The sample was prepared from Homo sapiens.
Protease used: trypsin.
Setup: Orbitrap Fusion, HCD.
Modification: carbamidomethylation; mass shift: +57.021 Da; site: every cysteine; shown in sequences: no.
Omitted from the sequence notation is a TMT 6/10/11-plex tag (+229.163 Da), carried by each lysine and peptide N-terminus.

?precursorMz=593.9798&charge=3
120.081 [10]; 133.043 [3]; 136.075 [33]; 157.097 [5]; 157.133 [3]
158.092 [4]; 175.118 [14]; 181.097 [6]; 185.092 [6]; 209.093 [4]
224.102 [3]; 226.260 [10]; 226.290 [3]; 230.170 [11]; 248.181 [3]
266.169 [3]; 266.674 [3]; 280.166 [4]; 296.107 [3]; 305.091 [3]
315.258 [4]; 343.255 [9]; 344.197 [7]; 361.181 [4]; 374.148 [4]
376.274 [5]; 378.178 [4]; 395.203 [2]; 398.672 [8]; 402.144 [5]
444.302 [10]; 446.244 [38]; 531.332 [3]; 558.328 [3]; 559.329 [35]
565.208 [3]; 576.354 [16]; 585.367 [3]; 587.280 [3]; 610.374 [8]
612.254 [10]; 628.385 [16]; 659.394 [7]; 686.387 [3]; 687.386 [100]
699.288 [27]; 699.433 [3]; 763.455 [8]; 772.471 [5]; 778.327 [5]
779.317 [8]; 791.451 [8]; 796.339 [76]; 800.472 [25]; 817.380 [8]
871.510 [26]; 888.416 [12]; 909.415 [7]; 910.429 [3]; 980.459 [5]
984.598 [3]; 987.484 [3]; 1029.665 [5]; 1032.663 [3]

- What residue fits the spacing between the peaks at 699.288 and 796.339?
  The gap comes to 97.051. The residue that fits is proline (P), residue mass 97.053.

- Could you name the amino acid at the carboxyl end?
  R (arginine).

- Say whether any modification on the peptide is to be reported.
  No reportable modification.

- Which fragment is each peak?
  y1 (175.118), y3 (395.203), y5 (612.254), y6 (699.288), y7 (796.339), y7++ (398.672), y8 (909.415), y9 (980.459), b2 (446.244), b3 (559.329), b4 (687.386), b5 (800.472), b6 (871.510), b7 (984.598), y1-NH3 (158.092), y3-NH3 (378.178), y7-H2O (778.327), y7-NH3 (779.317), a3 (531.332), a4 (659.394), a5 (772.471), internal PS-CO (157.097), internal PS (185.092), internal SGC (305.091), internal PSGC (402.144), internal PSGCY (565.208), immonium C(cam) (133.043), immonium Y (136.075), cleaved tag (230.170)

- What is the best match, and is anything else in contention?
  TDIQIALPSGCYGR (0.99)

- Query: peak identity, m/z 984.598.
  The ion b7 gives the peak at m/z 984.598; it corresponds to the first 7 residues (TDIQIAL), charge 1+.

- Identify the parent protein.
  Deoxyuridine 5'-triphosphate nucleotidohydrolase, mitochondrial (DUT, P33316), residues 156 to 169.

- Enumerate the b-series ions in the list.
  b2, b3, b4, b5, b6 and b7.

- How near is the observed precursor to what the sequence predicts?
  Computed m/z 593.9802, giving -0.7 ppm error.